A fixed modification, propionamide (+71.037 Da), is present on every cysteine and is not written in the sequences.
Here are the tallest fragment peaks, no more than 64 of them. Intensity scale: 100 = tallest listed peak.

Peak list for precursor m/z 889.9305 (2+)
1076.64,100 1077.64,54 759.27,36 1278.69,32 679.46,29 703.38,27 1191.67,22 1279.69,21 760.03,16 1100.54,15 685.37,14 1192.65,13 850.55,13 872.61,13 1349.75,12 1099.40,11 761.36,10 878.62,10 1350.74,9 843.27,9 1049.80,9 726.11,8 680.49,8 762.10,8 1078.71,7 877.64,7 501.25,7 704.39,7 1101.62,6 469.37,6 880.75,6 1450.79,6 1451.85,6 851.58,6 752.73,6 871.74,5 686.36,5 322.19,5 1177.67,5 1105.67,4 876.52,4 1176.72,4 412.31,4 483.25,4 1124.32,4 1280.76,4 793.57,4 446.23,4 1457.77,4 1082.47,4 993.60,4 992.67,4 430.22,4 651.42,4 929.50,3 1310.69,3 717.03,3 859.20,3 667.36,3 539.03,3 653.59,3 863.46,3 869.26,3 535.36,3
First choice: WAATASDPEGNPLFFR
Confidence: 0.99
Lower-ranked matches: n/a
Molecular formula: C82H115N21O24
Error: +2.3 ppm
Explained intensity: 69%
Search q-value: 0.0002
Neutral mass: 1777.846 Da
Order not shown by the fragments: W1-A2, P8-E9, P12-L13, F15-R16
Assignments:
322.19 → y2
412.31 → b4-H2O
430.22 → b4
469.37 → y3
483.25 → b5-H2O
501.25 → b5
539.03 → y9++
679.46 → y5
680.49 → y5 13C
685.37 → b7-H2O
703.38 → b7
704.39 → b7 13C
726.11 → y13++
761.36 → y14++
793.57 → y6
850.55 → y7
851.58 → y7 13C
929.50 → b9
1076.64 → y9
1077.64 → y9 13C
1082.47 → b11-H2O
1100.54 → b11
1101.62 → b11 13C
1191.67 → y10
1192.65 → y10 13C
1278.69 → y11
1279.69 → y11 13C
1310.69 → b13
1349.75 → y12
1350.74 → y12 13C
1450.79 → y13
1451.85 → y13 13C
1457.77 → b14

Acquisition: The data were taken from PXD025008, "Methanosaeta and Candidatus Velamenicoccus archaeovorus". Sample conditions: run type: fraction series; organism: Methanosaeta and Candidatus Velamenicoccus archaeovorus (enrichment culture); material: cells; medium: methanogenic medium with limonene as carbon source; extract: 10 000 S pellet (10kS cells); fraction: gel slice 04. Proteins were cut into peptides with trypsin. Spectra from LTQ Orbitrap Velos, fragmentation method CID. Fragment tolerance: 0.5 m/z.